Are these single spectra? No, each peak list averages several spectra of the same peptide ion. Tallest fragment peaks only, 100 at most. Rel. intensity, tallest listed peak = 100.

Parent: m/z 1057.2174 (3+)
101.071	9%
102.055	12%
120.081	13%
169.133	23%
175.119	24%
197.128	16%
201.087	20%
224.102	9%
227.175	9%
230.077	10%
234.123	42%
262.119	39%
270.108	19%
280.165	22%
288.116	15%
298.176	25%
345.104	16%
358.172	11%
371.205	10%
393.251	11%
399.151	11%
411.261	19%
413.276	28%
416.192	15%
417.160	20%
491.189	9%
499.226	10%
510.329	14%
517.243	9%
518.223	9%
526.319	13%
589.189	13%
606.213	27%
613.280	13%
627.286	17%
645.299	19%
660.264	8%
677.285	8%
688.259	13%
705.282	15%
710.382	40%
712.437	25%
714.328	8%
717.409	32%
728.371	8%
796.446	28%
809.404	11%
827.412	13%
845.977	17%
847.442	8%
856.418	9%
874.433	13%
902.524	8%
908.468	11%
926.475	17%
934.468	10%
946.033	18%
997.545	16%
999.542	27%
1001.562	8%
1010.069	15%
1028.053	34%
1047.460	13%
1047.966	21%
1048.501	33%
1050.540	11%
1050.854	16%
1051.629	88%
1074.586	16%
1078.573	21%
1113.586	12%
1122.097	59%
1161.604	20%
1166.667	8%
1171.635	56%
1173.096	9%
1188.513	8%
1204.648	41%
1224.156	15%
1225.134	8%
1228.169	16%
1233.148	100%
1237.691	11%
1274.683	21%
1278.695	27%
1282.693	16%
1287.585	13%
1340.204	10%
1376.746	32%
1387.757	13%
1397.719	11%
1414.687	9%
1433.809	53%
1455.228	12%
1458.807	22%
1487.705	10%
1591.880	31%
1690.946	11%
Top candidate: ESAEPVTIVSTGPQTN[Deamidated]VALLLNSHPELHSK 0.98
Chemical formula: C138H225N37O48
Matched intensity: 18%
Protein match: Pyrimidine-specific ribonucleoside hydrolase RihA (rihA, P41409)
Protein positions: 114-143
Species: Escherichia coli
Residues whose order the peaks leave open: E1-A3, P5-V6, S10-V17, P25-L27, H28-K30
Peaks accounted for:
* 101.07 = imm(Q)
* 102.06 = a1+
* 270.11 = b3-H2O+
* 288.12 = b3+
* 371.21 = y3+
* 399.15 = b4-H2O+
* 417.16 = b4+
* 613.28 = b6+
* 710.38 = y6+
* 714.33 = b7+
* 809.40 = b8-H2O+
* 827.41 = b8+
* 847.44 = y7+
* 908.47 = b9-H2O+
* 926.48 = b9+
* 934.47 = y8+
* 1048.50 = y9+
* 1113.59 = y21-H2O++
* 1161.60 = y10+
* 1274.68 = y11+
* 1387.76 = y12+
* 1458.81 = y13+

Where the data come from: organism=Escherichia coli. The experiment used HCD for fragmentation.